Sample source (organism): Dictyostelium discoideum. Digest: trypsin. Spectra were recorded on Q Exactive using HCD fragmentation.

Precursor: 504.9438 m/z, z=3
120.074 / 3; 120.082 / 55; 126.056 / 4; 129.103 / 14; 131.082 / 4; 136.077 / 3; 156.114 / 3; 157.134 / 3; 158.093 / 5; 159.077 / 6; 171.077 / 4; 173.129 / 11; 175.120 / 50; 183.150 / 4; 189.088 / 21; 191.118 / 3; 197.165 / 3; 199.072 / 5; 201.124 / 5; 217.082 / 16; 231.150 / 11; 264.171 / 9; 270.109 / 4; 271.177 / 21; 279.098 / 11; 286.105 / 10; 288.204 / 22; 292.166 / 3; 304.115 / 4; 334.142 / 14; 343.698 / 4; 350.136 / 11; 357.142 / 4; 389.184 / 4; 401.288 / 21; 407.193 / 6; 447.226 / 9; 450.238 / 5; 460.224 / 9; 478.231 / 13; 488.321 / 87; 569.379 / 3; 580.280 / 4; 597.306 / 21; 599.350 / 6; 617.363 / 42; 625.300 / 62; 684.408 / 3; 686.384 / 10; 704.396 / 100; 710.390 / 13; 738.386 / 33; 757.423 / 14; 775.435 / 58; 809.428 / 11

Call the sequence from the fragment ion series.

For the precursor at m/z 504.9438 in charge state 3+, the neutral mass is 1511.810 Da.

y ions read from the C-terminal end; the starting point is water plus a proton (19.018):
y1 175.120: +156.102 = R
y2 288.204: +113.084 = L/I
y3 401.288: +113.084 = L/I
y4 488.321: +87.033 = S
y5 617.363: +129.042 = E
y6 704.396: +87.033 = S
y7 775.435: +71.039 = A
Remaining mass between the last y ion and MH+: 737.38 = an unassigned stretch

From a start of one proton (1.007), the b ions read from the N-terminal end:
b2 292.166: +291.159 = a gap that fits K + Y (order open)
b3 407.193: +115.027 = D
b4 478.231: +71.038 = A
b5 625.300: +147.069 = F
b6 738.386: +113.086 = L/I
b7 809.428: +71.042 = A

Putting the steps together: [291.159 Da]DAFLASESLLR. This is not a full sequence. Any L could be I.

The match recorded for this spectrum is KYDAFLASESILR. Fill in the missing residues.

KY accounts for the 291.159 gap (calc. 291.158).
Whole peptide: calculated 1511.798 Da, measured 1511.810.

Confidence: 99%
Peak annotations: immonium F = 120.082, internal-AS-28 = 131.082, immonium Y = 136.077, y1-17 = 158.093, internal-AS = 159.077, internal-SI-28 = 173.129, y1 = 175.120, internal-SE-28 = 189.088, internal-SE-18 = 199.072, internal-SI = 201.124, internal-SE = 217.082, a2 = 264.171, y2-17 = 271.177, internal-YD = 279.098, internal-SES-18 = 286.105, y2 = 288.204, b2 = 292.166, internal-SES = 304.115, internal-DAF = 334.142, y6-18^2 = 343.698, internal-YDA = 350.136, b3-18 = 389.184, y3 = 401.288, b3 = 407.193, internal-DAFL = 447.226, a4 = 450.238, b4-18 = 460.224, b4 = 478.231, y4 = 488.321, a5 = 597.306, y5-18 = 599.350, y5 = 617.363, b5 = 625.300, y6-18 = 686.384, y6 = 704.396, a6 = 710.390, b6 = 738.386, y7-18 = 757.423, y7 = 775.435, b7 = 809.428